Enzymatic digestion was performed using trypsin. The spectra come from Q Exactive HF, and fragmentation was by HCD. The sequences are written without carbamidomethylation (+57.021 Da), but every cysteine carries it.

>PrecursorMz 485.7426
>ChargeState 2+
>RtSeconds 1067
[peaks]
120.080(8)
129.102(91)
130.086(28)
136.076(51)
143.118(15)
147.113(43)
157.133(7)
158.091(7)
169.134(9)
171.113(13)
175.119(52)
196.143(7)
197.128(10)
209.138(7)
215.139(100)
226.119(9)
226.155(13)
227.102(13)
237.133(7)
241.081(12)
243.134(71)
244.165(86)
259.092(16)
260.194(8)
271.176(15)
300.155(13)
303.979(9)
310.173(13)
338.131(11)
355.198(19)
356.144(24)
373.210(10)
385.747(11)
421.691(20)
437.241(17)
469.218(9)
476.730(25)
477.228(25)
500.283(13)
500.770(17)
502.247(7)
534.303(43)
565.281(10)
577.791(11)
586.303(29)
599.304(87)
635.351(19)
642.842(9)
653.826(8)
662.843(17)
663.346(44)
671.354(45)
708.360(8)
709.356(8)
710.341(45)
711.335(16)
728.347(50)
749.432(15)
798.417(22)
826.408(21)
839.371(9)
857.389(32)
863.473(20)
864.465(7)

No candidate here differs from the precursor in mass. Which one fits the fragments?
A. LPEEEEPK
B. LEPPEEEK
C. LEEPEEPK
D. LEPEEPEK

LEEPEEPK, choice C. How many b and y ions does each candidate match? 5 for A, 5 for B, 9 for C and 6 for D.

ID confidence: high, 99%
Peaks accounted for: 215.14 a2, 129.10 y1-18, 599.30 y5, 244.17 y2, 243.13 b2, 728.35 y6, 710.34 y6-18, 147.11 y1, 857.39 y7, 130.09 y1-17, 477.23 precursor-17^2, 476.73 precursor-18^2, 356.14 EEP internal, 355.20 y3-18, 259.09 EE internal, 226.16 y2-18, 300.16 y5^2, 227.10 EP internal, 241.08 EE-18 internal, 373.21 y3, 839.37 y7-18, 502.25 y4